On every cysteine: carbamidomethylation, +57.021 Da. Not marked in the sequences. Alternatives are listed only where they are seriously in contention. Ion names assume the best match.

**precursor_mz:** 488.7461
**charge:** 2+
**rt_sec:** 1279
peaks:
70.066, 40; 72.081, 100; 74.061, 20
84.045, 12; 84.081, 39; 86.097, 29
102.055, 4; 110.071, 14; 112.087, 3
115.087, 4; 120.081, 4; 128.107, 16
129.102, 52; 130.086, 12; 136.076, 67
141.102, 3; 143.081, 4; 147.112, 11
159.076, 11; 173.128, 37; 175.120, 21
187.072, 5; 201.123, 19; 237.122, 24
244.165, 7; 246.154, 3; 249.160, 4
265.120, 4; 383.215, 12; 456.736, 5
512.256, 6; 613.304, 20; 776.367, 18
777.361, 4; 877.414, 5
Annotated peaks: 72.081 is imm V | 74.061 is imm T | 84.045 is imm E-H2O | 102.055 is imm E | 110.071 is imm H | 112.087 is imm R-NH3 | 136.076 is imm Y | 173.128 is a2 | 175.120 is y1 | 201.123 is b2 | 237.122 is int. TY-CO | 246.154 is y2 | 265.120 is int. TY | 383.215 is y3 | 512.256 is y4 | 613.304 is y5 | 776.367 is y6 | 877.414 is y7
Best hit: VTYTEHAR
Assignment confidence: near certain
Formula: C42H65N13O14; Monoisotopic mass: 975.4774 Da; Mass error: +0.3 ppm; Bond coverage: 7 of 7; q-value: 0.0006; Protein: Histone H4 (PANT1444_LOCUS17313, A0A7S0NAG5); Residues: 71-78; Measured neutral mass: 975.478 Da; Residues whose order the peaks leave open: none

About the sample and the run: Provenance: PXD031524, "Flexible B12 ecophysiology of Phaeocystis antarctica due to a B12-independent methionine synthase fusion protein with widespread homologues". Sample: Phaeocystis antarctica. Protein cleavage by trypsin. Instrument | Q Exactive.